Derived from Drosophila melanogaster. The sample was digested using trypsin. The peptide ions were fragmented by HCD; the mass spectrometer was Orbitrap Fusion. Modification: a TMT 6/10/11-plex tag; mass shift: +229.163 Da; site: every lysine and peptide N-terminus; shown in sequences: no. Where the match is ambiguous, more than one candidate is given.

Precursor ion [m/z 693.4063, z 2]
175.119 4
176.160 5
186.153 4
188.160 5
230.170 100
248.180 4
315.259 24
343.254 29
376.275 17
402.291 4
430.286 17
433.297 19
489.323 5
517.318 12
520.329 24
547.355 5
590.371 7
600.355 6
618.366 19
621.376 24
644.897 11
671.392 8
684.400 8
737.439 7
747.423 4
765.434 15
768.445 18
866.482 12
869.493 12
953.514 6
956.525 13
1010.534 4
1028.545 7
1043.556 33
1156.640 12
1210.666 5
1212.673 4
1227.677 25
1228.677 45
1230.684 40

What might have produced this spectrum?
{"LSSTFTSGK": "99%"}

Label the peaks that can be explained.
230.170  intact tag
315.259  a1
343.254  b1
376.275  y1
402.291  a2
430.286  b2
433.297  y2
489.323  a3
517.318  b3
520.329  y3
590.371  a4
600.355  b4-H2O
618.366  b4
621.376  y4
684.400  prec-H2O 2+
737.439  a5
747.423  b5-H2O
765.434  b5
768.445  y5
866.482  b6
869.493  y6
953.514  b7
956.525  y7
1010.534  b8
1043.556  y8

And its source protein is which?
Cytochrome P450 6a8 (Cyp6a8, Q27593), residues 136 to 144 (other genes whose proteins hold it: 3).

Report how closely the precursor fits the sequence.
Using the theoretical m/z of 693.4057, one obtains an error of +0.9 ppm.

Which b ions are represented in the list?
b1, b2, b3, b4, b5, b6, b7 and b8.